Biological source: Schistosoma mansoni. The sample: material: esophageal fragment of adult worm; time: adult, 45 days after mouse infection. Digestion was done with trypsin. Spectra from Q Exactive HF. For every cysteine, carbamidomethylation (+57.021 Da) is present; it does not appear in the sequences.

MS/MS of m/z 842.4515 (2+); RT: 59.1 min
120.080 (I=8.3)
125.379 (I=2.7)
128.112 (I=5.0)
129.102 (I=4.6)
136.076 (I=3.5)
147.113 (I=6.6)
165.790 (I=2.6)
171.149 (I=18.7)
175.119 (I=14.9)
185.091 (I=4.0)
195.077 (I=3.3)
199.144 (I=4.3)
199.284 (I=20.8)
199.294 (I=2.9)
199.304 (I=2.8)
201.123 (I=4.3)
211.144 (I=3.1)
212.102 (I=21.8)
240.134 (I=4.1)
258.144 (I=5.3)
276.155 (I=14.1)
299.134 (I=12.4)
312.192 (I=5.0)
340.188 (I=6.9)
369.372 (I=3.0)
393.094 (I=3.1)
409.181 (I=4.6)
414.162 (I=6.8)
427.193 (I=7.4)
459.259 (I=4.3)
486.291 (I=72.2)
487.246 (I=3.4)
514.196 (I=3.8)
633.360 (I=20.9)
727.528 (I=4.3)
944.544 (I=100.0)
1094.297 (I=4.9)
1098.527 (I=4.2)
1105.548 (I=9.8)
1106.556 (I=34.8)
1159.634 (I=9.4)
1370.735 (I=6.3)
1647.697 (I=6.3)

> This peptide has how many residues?
15 residues in total.

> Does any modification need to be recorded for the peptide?
No, none to report.

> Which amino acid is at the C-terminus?
Lysine, symbol K.

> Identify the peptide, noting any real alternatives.
VVDPNSQPTLFPLEK (99%)

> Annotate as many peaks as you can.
[(147.113, "y1"), (276.155, "y2"), (486.291, "y4"), (633.360, "y5"), (944.544, "y8"), (1159.634, "y10"), (1370.735, "y12"), (199.144, "b2"), (129.102, "y1-H2O"), (258.144, "y2-H2O"), (171.149, "a2"), (211.144, "int(PL)"), (212.102, "int(PN)"), (299.134, "int(PNS)"), (312.192, "int(PTL)"), (340.188, "int(PLE)"), (414.162, "int(DPNS)"), (427.193, "int(PNSQ)"), (459.259, "int(PTLF)"), (120.080, "imm. F")]

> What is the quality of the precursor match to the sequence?
The m/z should be 842.4512 in theory, so the error is +0.3 ppm.

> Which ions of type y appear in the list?
y1, y2, y4, y5, y8, y10 and y12.